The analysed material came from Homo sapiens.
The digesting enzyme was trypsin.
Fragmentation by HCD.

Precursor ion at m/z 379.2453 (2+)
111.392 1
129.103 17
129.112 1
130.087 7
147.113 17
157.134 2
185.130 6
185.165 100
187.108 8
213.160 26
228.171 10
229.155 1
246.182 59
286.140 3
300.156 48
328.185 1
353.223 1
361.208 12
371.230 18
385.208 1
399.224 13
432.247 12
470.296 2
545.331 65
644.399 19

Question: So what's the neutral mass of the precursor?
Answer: Computed: 756.476 Da. Method: (m/z − 1.00728) × 2.

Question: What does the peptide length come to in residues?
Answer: 7 residues in total.

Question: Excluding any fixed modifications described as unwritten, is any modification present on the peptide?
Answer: Modifications to report: none.

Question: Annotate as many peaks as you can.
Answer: y1-H2O (129.103), y1-NH3 (130.087), y1 (147.113), int(LA-CO) (157.134), int(LA) (185.130), a2 (185.165), b2 (213.160), y2-H2O (228.171), y2-NH3 (229.155), y2 (246.182), int(ADV) (286.140), int(LAD) (300.156), y3 (361.208), int(VLAD) (399.224), y4 (432.247), y5 (545.331), y6 (644.399)

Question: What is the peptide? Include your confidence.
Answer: IVLADVK
Posterior probability: 98%
Alternative assignments: none

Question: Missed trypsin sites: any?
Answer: There are none.